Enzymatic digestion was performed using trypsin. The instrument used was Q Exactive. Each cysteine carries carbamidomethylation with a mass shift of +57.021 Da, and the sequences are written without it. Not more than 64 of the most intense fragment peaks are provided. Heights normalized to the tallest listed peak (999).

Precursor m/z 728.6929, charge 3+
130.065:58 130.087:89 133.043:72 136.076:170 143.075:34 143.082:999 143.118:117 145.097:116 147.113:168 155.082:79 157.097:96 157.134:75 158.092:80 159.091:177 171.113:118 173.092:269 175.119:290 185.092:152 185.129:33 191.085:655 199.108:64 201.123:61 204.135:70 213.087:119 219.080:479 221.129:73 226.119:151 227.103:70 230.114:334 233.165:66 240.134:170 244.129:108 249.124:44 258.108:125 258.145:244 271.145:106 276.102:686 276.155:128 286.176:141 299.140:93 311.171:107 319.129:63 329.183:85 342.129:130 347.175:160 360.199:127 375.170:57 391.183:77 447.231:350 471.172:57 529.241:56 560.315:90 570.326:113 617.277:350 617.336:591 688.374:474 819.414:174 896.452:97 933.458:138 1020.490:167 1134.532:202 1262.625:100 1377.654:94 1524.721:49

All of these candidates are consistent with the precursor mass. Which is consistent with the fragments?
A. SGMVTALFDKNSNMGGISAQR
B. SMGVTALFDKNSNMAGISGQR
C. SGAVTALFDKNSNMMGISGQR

Answer: B, SMGVTALFDKNSNMAGISGQR.

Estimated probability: 0.99
Assignments: int GI-CO at 143.118; int TA-CO at 145.097; int TA-H2O at 155.082; int GV at 157.097; int AL-CO at 157.134; y1-NH3 at 158.092; int GI at 171.113; int TA at 173.092; y1 at 175.119; int AL at 185.129; a2 at 191.085; int VT at 201.123; b2 at 219.080; int GVT-H2O at 240.134; int DK at 244.129; int GVT at 258.145; b3 at 276.102; int TAL at 286.176; int GVTA at 329.183; a4 at 347.175; y3 at 360.199; b4 at 375.170; y4 at 447.231; b6-H2O at 529.241; y5 at 560.315; y6 at 617.336; y7 at 688.374; y8 at 819.414; y17-H2O(2+) at 896.452; y9 at 933.458; y10 at 1020.490; y11 at 1134.532; y12 at 1262.625; y13 at 1377.654; y14 at 1524.721